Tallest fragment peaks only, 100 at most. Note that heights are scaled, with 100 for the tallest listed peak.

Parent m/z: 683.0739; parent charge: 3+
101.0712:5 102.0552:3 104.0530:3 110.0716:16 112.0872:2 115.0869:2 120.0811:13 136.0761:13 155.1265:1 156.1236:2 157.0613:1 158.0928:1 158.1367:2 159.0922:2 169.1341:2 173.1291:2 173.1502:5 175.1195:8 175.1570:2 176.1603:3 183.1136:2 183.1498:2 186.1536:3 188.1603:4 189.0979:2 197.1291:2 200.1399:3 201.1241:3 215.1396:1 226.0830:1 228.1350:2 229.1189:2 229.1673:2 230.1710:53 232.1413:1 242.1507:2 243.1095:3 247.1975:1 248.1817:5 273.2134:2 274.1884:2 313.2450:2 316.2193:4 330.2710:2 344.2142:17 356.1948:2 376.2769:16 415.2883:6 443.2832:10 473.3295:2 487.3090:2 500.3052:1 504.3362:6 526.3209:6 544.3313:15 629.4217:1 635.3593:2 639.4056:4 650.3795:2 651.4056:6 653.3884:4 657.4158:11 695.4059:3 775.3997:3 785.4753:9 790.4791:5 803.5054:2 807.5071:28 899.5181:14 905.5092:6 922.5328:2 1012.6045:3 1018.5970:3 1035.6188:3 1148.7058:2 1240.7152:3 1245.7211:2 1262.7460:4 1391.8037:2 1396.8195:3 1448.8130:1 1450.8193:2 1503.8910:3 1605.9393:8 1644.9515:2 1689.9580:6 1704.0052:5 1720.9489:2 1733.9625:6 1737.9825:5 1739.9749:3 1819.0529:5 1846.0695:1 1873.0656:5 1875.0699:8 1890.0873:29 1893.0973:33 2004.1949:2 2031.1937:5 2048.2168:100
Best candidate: (tmt)-NVTLQNIIDRFQK(tmt)
Probability correct: 99%
Theoretical neutral mass: 2046.1992 Da; Explained intensity: 43%; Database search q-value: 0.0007; Neutral mass: 2046.200 Da
Identified fragments:
m/z 101.0712: imm(Q)
m/z 112.0872: imm(R-17)
m/z 120.0811: imm(F)
m/z 230.1710: cleaved tag
m/z 316.2193: a(1)
m/z 344.2142: b(1)
m/z 356.1948: int LQN
m/z 376.2769: y(1)
m/z 415.2883: a(2)
m/z 443.2832: b(2)
m/z 487.3090: y(2)-17
m/z 504.3362: y(2)
m/z 526.3209: b(3)-18
m/z 544.3313: b(3)
m/z 629.4217: a(4)
m/z 639.4056: b(4)-18
m/z 651.4056: y(3)
m/z 657.4158: b(4)
m/z 785.4753: b(5)
m/z 790.4791: y(4)-17
m/z 807.5071: y(4)
m/z 899.5181: b(6)
m/z 905.5092: y(5)-17
m/z 922.5328: y(5)
m/z 1012.6045: b(7)
m/z 1018.5970: y(6)-17
m/z 1035.6188: y(6)
m/z 1148.7058: y(7)
m/z 1240.7152: b(9)
m/z 1245.7211: y(8)-17
m/z 1262.7460: y(8)
m/z 1396.8195: b(10)
m/z 1503.8910: y(10)
m/z 1704.0052: y(12)

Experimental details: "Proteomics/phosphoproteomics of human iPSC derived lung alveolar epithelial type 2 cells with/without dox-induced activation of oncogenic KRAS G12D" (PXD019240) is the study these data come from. The sample under study is from Homo sapiens. Protein digestion was performed with trypsin. Instrument for these spectra: Q Exactive HF-X. Fragment m/z values are singly charged equivalents where a charge could be assigned, and as recorded otherwise.